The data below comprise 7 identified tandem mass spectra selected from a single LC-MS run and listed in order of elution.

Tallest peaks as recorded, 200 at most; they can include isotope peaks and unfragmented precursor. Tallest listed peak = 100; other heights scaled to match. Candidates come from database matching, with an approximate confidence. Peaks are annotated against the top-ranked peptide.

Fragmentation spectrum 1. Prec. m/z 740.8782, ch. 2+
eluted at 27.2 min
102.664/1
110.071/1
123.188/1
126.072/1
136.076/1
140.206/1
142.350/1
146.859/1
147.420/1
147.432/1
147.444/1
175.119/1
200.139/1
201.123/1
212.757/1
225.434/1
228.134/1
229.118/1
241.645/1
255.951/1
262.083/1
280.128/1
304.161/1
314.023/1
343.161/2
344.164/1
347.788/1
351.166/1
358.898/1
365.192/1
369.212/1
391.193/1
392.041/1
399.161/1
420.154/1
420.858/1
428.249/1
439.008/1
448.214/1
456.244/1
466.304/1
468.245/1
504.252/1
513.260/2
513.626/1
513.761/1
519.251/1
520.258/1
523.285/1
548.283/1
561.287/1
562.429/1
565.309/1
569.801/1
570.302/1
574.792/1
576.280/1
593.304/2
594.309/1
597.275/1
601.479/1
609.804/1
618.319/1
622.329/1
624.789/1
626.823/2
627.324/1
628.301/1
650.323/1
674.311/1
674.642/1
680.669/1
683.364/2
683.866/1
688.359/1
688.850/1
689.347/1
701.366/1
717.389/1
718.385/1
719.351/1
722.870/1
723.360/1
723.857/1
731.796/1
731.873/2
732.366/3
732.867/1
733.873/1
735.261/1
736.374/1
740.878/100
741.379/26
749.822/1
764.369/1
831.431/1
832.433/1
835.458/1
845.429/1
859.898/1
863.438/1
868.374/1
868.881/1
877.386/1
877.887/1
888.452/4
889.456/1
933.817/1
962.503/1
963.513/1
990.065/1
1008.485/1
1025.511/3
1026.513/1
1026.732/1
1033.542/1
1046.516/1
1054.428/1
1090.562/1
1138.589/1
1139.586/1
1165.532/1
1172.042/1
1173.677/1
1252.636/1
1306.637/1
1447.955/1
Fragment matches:
- y1 +R, 175.12
- y2 +E, 304.16
- y3 +S, 391.19
- y4 +G, 448.21
- y5 +A, 519.25
- y6 +V, 618.32
- y7 +V, 717.39
- y8 +N, 831.43
- y9 +G, 888.45
- y10 +H, 1025.51
- y10^2, 513.26
- y11 +L, 1138.59
- y11^2, 569.80
- y12 +N, 1252.64
- y12^2, 626.82
- y13^2 +I, 683.36
- b2 +DI, 229.12
- b3 +N, 343.16
- b4 +L, 456.24
- b5 +H, 593.30
- b6 +G, 650.32
- b7 +N, 764.37
- b8 +V, 863.44
- b9 +V, 962.50
- b10 +A, 1033.54
- b11 +G, 1090.56
- b13 +SE, 1306.64
- y10-17, 1008.49
- y10-18^2, 504.25
- y11-17^2, 561.29
- b5-17, 576.28
- b8-18, 845.43
- a2, 201.12
- a4, 428.25
- a5, 565.31
- a6, 622.33
- a7, 736.37
- prec-18^2, 731.87
- prec-17^2, 732.37
- prec^2, 740.88
- IN-28 internal, 200.14
- IN internal, 228.13
- NLH internal, 365.19
- H immonium, 110.07
- b3 13C, 344.16
- y10^2 13C, 513.76
- y5 13C, 520.26
- y11^2 13C, 570.30
- b5 13C, 594.31
- y12^2 13C, 627.32
- y13^2 13C, 683.87
- prec-17^2 13C, 732.87
- prec^2 13C, 741.38
- y8 13C, 832.43
- y9 13C, 889.46
- b9 13C, 963.51
- y10 13C, 1026.51
- y11 13C, 1139.59
Putative peptide: DINLHGNVVAGSER
Assignment confidence: high, 99%
Precursor error: -0.8 ppm

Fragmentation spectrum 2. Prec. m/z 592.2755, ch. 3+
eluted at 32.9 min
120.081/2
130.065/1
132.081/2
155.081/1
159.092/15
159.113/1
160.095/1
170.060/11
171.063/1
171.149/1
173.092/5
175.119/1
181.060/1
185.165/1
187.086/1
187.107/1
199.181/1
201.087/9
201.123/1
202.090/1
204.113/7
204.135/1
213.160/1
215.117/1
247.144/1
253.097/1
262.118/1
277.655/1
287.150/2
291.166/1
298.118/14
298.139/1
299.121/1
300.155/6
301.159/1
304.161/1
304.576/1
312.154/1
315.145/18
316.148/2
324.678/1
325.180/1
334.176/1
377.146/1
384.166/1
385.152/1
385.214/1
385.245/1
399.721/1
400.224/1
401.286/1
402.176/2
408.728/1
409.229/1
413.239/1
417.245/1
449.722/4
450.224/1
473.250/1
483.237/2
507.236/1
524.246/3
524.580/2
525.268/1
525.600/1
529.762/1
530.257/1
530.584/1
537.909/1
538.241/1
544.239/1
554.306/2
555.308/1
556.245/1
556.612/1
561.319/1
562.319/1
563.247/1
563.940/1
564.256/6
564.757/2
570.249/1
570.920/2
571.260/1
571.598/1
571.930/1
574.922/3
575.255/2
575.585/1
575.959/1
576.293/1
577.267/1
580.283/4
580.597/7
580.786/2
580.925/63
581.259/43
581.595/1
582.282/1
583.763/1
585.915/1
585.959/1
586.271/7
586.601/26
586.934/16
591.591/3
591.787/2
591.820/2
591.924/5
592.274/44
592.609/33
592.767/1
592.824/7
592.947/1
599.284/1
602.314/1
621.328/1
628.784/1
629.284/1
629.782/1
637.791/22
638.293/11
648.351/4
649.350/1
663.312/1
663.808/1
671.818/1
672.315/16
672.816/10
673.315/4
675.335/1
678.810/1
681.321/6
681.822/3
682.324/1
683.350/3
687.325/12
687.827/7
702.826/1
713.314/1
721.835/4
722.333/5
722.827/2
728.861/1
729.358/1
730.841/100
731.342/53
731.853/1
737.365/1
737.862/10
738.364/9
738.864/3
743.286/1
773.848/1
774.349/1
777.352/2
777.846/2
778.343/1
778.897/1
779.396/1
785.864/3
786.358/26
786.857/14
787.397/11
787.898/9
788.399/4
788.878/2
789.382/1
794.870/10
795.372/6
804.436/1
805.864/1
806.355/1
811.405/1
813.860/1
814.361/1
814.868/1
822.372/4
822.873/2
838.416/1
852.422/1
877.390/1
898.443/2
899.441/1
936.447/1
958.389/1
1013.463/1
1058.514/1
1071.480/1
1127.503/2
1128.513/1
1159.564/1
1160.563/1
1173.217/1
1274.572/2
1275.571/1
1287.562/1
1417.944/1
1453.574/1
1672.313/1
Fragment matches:
- y1 +R, 175.12
- y2 +E, 304.16
- y3 +L, 417.25
- y4 +H, 554.31
- y4^2, 277.66
- y5 +E, 683.35
- y6 +Q, 811.41
- y7 +S, 898.44
- y7^2, 449.72
- y8 +D, 1013.46
- y8^2, 507.24
- y9 +N, 1127.50
- y9^2, 564.26
- y10 +F, 1274.57
- y10^2, 637.79
- y11^2 +V, 687.33
- y12^2 +S, 730.84
- y13^2 +Q, 794.87
- b2 +WQ, 315.15
- b3 +S, 402.18
- b7, 877.39
- y10-18^2, 628.78
- y10-17^2, 629.28
- y11-17^2, 678.81
- y12-18^2, 721.84
- y12-17^2, 722.33
- y13-18^2, 785.86
- y13-17^2, 786.36
- b2-17, 298.12
- b3-18, 384.17
- b3-17, 385.15
- b4-18, 483.24
- a2, 287.15
- prec-18^3, 586.27
- prec-17^3, 586.60
- prec^3, 592.27
- SV-28 internal, 159.11
- SV internal, 187.11
- VF internal, 247.14
- FN internal, 262.12
- SVF internal, 334.18
- FND internal, 377.15
- F immonium, 120.08
- W immonium, 159.09
- W immonium 13C, 160.10
- b2-17 13C, 299.12
- b2 13C, 316.15
- y7^2 13C, 450.22
- y4 13C, 555.31
- y9^2 13C, 564.76
- prec-17^3 13C, 586.93
- prec^3 13C, 592.61
- prec^3 13C2, 592.95
- y10-17^2 13C, 629.78
- y10^2 13C, 638.29
- y11^2 13C, 687.83
- y12^2 13C, 731.34
- y13-17^2 13C, 786.86
- y13^2 13C, 795.37
- y7 13C, 899.44
- y9 13C, 1128.51
- y10 13C, 1275.57
Putative peptide: WQSVFNDSQEHLER
Assignment confidence: high, 99%
Precursor error: -1.3 ppm

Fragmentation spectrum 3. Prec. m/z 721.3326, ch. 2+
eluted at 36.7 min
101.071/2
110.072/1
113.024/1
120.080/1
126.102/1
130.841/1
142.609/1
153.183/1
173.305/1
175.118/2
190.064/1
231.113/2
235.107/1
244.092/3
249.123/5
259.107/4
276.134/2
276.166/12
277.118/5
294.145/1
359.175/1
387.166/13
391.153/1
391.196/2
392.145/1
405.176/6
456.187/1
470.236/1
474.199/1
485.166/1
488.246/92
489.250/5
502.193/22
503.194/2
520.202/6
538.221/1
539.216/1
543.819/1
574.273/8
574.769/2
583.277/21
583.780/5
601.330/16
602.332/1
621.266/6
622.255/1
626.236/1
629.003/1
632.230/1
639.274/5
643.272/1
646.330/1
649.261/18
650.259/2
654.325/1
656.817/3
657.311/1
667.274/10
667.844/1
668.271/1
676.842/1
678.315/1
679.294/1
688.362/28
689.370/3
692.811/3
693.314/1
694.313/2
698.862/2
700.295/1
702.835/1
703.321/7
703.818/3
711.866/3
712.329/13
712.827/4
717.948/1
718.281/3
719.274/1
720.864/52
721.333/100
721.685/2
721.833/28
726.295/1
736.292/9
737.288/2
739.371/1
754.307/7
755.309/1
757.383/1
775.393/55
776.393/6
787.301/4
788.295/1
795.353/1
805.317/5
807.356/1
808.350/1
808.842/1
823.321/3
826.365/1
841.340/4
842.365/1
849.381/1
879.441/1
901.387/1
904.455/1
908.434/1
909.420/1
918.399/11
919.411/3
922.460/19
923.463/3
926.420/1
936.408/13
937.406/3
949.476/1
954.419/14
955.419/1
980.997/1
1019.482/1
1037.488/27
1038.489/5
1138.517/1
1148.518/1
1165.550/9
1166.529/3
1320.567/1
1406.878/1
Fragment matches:
- y1 +R, 175.12
- y2 +T, 276.17
- y3 +D, 391.20
- y4 +P, 488.25
- y5 +L, 601.33
- y6 +S, 688.36
- y7 +S, 775.39
- y8 +F, 922.46
- y9 +D, 1037.49
- y10 +Q, 1165.55
- y10^2, 583.28
- y11^2 +F, 656.82
- b2 +EF, 277.12
- b3 +Q, 405.18
- b4 +D, 520.20
- b5 +F, 667.27
- b6 +S, 754.31
- b7 +S, 841.34
- b8 +L, 954.42
- y4-18, 470.24
- y7-18, 757.38
- y8-18, 904.46
- y9-18, 1019.48
- y10-17, 1148.52
- y10-18^2, 574.27
- b2-18, 259.11
- b3-18, 387.17
- b4-18, 502.19
- b5-18, 649.26
- b6-18, 736.29
- b7-18, 823.32
- b8-18, 936.41
- a2, 249.12
- a5, 639.27
- a8, 926.42
- prec-18^2, 712.33
- prec^2, 721.33
- FS internal, 235.11
- QD internal, 244.09
- FQ internal, 276.13
- Q immonium, 101.07
- F immonium, 120.08
- y4 13C, 489.25
- b4-18 13C, 503.19
- y10-18^2 13C, 574.77
- y10^2 13C, 583.78
- y5 13C, 602.33
- b5-18 13C, 650.26
- y6 13C, 689.37
- prec-18^2 13C, 712.83
- prec^2 13C, 721.83
- b6 13C, 755.31
- y7 13C, 776.39
- y8 13C, 923.46
- b8-18 13C, 937.41
- b8 13C, 955.42
- y9 13C, 1038.49
Putative peptide: EFQDFSSLPDTR
Assignment confidence: high, 99%
Precursor error: -1.0 ppm

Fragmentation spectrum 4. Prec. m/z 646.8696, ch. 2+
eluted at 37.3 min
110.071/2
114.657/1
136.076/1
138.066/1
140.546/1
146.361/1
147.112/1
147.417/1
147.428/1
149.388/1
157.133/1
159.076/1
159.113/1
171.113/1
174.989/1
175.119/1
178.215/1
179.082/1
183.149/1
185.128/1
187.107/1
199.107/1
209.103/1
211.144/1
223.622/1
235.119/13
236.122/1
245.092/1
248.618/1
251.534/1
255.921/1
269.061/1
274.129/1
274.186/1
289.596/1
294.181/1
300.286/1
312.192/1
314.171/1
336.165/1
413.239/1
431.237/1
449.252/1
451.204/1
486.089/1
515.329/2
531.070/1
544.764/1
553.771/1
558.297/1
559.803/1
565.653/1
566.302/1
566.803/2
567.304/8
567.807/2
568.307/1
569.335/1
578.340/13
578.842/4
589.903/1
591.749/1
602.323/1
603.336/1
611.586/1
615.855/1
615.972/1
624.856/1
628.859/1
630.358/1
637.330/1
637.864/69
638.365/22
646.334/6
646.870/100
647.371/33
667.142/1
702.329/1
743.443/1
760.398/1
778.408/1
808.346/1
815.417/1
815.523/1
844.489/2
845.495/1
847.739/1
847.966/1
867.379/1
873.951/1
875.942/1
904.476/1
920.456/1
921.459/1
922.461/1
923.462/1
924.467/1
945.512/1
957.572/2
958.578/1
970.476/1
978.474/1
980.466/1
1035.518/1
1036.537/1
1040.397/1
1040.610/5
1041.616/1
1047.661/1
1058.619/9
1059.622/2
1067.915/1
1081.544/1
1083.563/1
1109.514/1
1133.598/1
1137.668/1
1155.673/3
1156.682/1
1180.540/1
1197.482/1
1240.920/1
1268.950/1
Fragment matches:
- y1 +R, 175.12
- y2 +V, 274.19
- y4 +LQ, 515.33
- y5 +D, 630.36
- y6 +L, 743.44
- y7 +T, 844.49
- y8 +I, 957.57
- y9 +T, 1058.62
- y10 +P, 1155.67
- y10^2, 578.34
- b2 +HP, 235.12
- b3 +T, 336.17
- b4 +I, 449.25
- b7 +TLD, 778.41
- y9-18, 1040.61
- y10-18, 1137.67
- y10-18^2, 569.34
- b4-18, 431.24
- b7-18, 760.40
- prec-18^2, 637.86
- prec^2, 646.87
- PT-28 internal, 171.11
- PT internal, 199.11
- PTI-18 internal, 294.18
- PTI internal, 312.19
- PTIT internal, 413.24
- H immonium, 110.07
- b2 13C, 236.12
- y10^2 13C, 578.84
- prec-18^2 13C, 638.37
- prec^2 13C, 647.37
- y7 13C, 845.50
- y8 13C, 958.58
- y9-18 13C, 1041.62
- y9 13C, 1059.62
- y10 13C, 1156.68
Putative peptide: HPTITLDLQVR
Assignment confidence: high, 99%
Precursor error: -0.1 ppm

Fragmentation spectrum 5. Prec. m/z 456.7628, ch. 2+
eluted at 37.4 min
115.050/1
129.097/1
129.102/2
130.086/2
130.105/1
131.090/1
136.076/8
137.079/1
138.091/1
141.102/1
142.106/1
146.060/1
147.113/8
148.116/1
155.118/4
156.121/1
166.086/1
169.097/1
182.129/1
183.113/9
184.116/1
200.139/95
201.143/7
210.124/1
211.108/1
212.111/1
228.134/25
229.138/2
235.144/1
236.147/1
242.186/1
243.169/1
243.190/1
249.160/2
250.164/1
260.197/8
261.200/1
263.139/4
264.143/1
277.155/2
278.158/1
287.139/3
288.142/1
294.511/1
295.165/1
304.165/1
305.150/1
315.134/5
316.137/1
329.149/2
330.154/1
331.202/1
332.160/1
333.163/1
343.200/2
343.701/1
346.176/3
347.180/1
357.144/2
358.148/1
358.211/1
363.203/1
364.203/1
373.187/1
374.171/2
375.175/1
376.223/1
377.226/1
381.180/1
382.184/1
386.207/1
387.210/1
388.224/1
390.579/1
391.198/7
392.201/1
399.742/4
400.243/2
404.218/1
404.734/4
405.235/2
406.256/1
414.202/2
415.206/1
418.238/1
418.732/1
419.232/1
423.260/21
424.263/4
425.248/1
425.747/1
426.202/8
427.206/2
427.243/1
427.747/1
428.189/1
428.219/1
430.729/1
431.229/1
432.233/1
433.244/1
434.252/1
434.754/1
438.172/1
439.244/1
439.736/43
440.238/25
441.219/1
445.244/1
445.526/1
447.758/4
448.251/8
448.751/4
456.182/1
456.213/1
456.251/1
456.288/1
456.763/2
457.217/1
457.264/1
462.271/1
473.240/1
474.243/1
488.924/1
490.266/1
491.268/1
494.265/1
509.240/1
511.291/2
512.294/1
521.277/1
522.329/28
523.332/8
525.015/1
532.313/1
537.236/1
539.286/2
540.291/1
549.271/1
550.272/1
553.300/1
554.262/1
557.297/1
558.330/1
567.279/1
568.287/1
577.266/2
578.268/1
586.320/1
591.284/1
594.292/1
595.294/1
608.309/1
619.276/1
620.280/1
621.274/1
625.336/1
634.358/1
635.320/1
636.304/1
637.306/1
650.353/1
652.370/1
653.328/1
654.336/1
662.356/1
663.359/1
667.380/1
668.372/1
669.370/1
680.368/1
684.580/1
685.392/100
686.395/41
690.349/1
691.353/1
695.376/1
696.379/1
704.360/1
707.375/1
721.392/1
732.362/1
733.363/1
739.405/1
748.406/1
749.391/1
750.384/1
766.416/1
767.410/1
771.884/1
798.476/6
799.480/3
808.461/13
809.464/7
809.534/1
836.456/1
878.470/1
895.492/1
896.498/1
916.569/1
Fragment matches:
- y1 +K, 147.11
- y2 +L, 260.20
- y3 +Y, 423.26
- y4 +V, 522.33
- y5 +Y, 685.39
- y5^2, 343.20
- y6 +L, 798.48
- y6^2, 399.74
- b2 +NL, 228.13
- b3 +Y, 391.20
- b4 +V, 490.27
- b5 +Y, 653.33
- b6 +L, 766.42
- y1-18, 129.10
- y1-17, 130.09
- y2-18, 242.19
- y2-17, 243.17
- y5-17, 668.37
- b2-18, 210.12
- b2-17, 211.11
- b3-18, 373.19
- b3-17, 374.17
- b4-17, 473.24
- b5-18, 635.32
- b5-17, 636.30
- b6-18, 748.41
- b6-17, 749.39
- a2, 200.14
- a3, 363.20
- a4, 462.27
- a5, 625.34
- prec-18^2, 447.76
- prec-17^2, 448.25
- prec^2, 456.76
- YV-28 internal, 235.14
- LY-28 internal, 249.16
- YV internal, 263.14
- LY internal, 277.16
- LYV internal, 376.22
- YVY internal, 426.20
- LYVY internal, 539.29
- Y immonium, 136.08
- y1-18 13C, 130.11
- y1-17 13C, 131.09
- Y immonium 13C, 137.08
- y1 13C, 148.12
- a2 13C, 201.14
- b2-17 13C, 212.11
- b2 13C, 229.14
- YV-28 internal 13C, 236.15
- y2-18 13C, 243.19
- LY-28 internal 13C, 250.16
- y2 13C, 261.20
- YV internal 13C, 264.14
- LY internal 13C, 278.16
- y5^2 13C, 343.70
- a3 13C, 364.20
- b3-17 13C, 375.18
- LYV internal 13C, 377.23
- b3 13C, 392.20
- y6^2 13C, 400.24
- y3 13C, 424.26
- YVY internal 13C, 427.21
- prec-17^2 13C, 448.75
- prec^2 13C, 457.26
- b4-17 13C, 474.24
- b4 13C, 491.27
- y4 13C, 523.33
- LYVY internal 13C, 540.29
- b5-17 13C, 637.31
- b5 13C, 654.34
- y5-17 13C, 669.37
- y5 13C, 686.40
- y6 13C, 799.48
Putative peptide: NLYVYLK
Assignment confidence: high, 99%
Precursor error: -0.7 ppm

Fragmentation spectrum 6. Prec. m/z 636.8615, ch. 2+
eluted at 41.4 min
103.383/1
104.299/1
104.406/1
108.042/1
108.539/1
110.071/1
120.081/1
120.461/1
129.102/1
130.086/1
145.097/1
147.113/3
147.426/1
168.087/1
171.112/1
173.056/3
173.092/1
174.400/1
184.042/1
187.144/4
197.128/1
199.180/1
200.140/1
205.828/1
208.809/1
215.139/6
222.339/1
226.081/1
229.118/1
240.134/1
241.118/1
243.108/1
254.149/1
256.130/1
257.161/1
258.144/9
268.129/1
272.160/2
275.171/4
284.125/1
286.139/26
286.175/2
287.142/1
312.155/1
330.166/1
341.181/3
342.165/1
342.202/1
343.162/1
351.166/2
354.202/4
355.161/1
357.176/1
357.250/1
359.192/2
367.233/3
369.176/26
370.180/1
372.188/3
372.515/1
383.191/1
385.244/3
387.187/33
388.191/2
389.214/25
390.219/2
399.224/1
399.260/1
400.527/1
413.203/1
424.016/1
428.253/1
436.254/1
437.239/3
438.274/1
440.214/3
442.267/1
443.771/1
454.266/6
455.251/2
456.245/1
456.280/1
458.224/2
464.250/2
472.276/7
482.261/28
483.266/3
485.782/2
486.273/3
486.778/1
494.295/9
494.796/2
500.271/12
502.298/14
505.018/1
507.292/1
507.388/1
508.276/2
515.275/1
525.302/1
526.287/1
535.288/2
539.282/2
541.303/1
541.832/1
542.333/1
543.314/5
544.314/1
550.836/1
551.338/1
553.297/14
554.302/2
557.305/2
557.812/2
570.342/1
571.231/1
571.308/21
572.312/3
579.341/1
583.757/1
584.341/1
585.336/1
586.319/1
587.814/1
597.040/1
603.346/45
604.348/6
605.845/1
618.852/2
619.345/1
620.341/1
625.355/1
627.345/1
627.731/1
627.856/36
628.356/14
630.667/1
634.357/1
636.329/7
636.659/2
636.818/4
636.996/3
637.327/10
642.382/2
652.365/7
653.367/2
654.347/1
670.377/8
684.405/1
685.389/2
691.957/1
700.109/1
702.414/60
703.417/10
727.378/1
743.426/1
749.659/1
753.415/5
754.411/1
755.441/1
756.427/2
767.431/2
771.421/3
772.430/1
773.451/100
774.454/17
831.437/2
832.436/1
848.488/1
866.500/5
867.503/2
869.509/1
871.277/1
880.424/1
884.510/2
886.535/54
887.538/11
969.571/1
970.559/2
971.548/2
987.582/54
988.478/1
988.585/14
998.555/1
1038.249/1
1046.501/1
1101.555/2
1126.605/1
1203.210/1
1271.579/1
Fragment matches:
- y1 +K, 147.11
- y2 +Q, 275.17
- y3 +N, 389.21
- y4 +L, 502.30
- y5 +T, 603.35
- y6 +V, 702.41
- y7 +A, 773.45
- y8 +L, 886.54
- y8^2, 443.77
- y9 +T, 987.58
- y9^2, 494.30
- y10^2 +L, 550.84
- b2 +DG, 173.06
- b3 +L, 286.14
- b4 +T, 387.19
- b5 +L, 500.27
- b6 +A, 571.31
- b7 +V, 670.38
- b8 +T, 771.42
- b9 +L, 884.51
- b10 +N, 998.56
- b11 +Q, 1126.61
- y1-18, 129.10
- y1-17, 130.09
- y2-18, 257.16
- y3-17, 372.19
- y5-18, 585.34
- y5-17, 586.32
- y6-18, 684.41
- y6-17, 685.39
- y7-18, 755.44
- y7-17, 756.43
- y8-17, 869.51
- y9-18, 969.57
- y9-17, 970.56
- y9-17^2, 485.78
- y10-18^2, 541.83
- y11-18^2, 570.34
- b3-18, 268.13
- b4-18, 369.18
- b5-18, 482.26
- b6-18, 553.30
- b7-18, 652.37
- b8-18, 753.42
- b9-18, 866.50
- a3, 258.14
- a4, 359.19
- a5, 472.28
- a6, 543.31
- a7, 642.38
- a8, 743.43
- prec-18^2, 627.86
- GL internal, 171.11
- LT-28 internal, 187.14
- LT-18 internal, 197.13
- LT internal, 215.14
- NQ internal, 243.11
- GLT-18 internal, 254.15
- GLT internal, 272.16
- TLA internal, 286.18
- GLTL internal, 385.24
- LTLA internal, 399.26
- VTLN internal, 428.25
- b3 13C, 287.14
- b4-18 13C, 370.18
- b4 13C, 388.19
- y3 13C, 390.22
- b5-18 13C, 483.27
- y9^2 13C, 494.80
- y10-18^2 13C, 542.33
- a6 13C, 544.31
- y10^2 13C, 551.34
- b6-18 13C, 554.30
- b6 13C, 572.31
- y5 13C, 604.35
- prec-18^2 13C, 628.36
- b7-18 13C, 653.37
- y6 13C, 703.42
- b8 13C, 772.43
- y7 13C, 774.45
- b9-18 13C, 867.50
- y8 13C, 887.54
- y9 13C, 988.59
Putative peptide: DGLTLAVTLNQK
Assignment confidence: high, 99%
Precursor error: -0.1 ppm

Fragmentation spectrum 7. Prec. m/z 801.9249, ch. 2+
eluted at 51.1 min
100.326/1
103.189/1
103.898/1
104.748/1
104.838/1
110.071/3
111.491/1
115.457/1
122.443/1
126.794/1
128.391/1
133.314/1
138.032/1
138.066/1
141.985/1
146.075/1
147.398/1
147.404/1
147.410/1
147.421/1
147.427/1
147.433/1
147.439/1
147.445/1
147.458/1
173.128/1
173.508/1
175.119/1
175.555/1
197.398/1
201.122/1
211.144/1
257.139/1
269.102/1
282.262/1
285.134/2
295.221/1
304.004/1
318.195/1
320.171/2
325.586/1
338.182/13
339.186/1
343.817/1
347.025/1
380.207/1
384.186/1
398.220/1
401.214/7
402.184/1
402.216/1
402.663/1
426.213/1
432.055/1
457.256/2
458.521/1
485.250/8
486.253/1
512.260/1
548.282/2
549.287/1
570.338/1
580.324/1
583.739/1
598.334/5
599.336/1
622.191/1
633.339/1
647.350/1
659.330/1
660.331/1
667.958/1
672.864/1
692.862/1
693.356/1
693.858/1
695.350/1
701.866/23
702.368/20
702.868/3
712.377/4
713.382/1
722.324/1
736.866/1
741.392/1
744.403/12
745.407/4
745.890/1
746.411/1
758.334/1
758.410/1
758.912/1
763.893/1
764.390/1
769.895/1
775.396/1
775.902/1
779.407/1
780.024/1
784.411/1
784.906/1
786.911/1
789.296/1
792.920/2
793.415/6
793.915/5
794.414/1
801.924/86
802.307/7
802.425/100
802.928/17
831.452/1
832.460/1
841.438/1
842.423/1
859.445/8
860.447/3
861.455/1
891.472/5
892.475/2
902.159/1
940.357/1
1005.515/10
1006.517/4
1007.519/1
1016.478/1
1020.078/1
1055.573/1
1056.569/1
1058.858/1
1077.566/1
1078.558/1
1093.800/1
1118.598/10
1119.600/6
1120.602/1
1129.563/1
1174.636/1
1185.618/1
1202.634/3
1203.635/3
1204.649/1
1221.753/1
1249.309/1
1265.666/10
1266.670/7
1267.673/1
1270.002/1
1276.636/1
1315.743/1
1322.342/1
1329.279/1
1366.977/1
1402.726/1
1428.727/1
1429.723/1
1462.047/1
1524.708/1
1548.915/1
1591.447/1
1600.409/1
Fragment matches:
- y1 +R, 175.12
- y3 +PE, 401.21
- y4 +F, 548.28
- y5 +V, 647.35
- y6 +P, 744.40
- y7 +F, 891.47
- y8 +N, 1005.52
- y9 +L, 1118.60
- y10 +F, 1265.67
- y10^2, 633.34
- y11 +H, 1402.73
- y11^2, 701.87
- y12^2 +L, 758.41
- b2 +SL, 201.12
- b3 +H, 338.18
- b4 +F, 485.25
- b5 +L, 598.33
- b6 +N, 712.38
- b7 +F, 859.45
- b9 +PV, 1055.57
- b10 +F, 1202.63
- b12 +PE, 1428.73
- y3-17, 384.19
- y11-18^2, 692.86
- y11-17^2, 693.36
- b3-18, 320.17
- b5-18, 580.32
- b6-17, 695.35
- b7-18, 841.44
- b7-17, 842.42
- b10-17, 1185.62
- a2, 173.13
- a4, 457.26
- a5, 570.34
- a7, 831.45
- a10, 1174.64
- prec-18^2, 792.92
- prec-17^2, 793.42
- prec^2, 801.92
- HF-28 internal, 257.14
- HF internal, 285.13
- LHF internal, 398.22
- HFLN internal, 512.26
- H immonium, 110.07
- b3 13C, 339.19
- y3 13C, 402.22
- b4 13C, 486.25
- y4 13C, 549.29
- b5 13C, 599.34
- y11-17^2 13C, 693.86
- y11^2 13C, 702.37
- y11^2 13C2, 702.87
- b6 13C, 713.38
- y6 13C, 745.41
- y6 13C2, 746.41
- y12^2 13C, 758.91
- prec-17^2 13C, 793.92
- prec-17^2 13C2, 794.41
- prec^2 13C, 802.43
- prec^2 13C2, 802.93
- a7 13C, 832.46
- b7 13C, 860.45
- b7 13C2, 861.46
- y7 13C, 892.48
- y8 13C, 1006.52
- y8 13C2, 1007.52
- b9 13C, 1056.57
- y9 13C, 1119.60
- y9 13C2, 1120.60
- b10 13C, 1203.64
- y10 13C, 1266.67
- y10 13C2, 1267.67
- b12 13C, 1429.72
Putative peptide: SLHFLNFPVFPER
Assignment confidence: high, 99%
Precursor error: -0.1 ppm

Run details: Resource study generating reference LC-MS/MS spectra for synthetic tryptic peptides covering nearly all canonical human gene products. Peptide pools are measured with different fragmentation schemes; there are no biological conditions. Sample conditions: run type: standard. Fragmentation | HCD. No biological sample was used; the peptides were synthesised.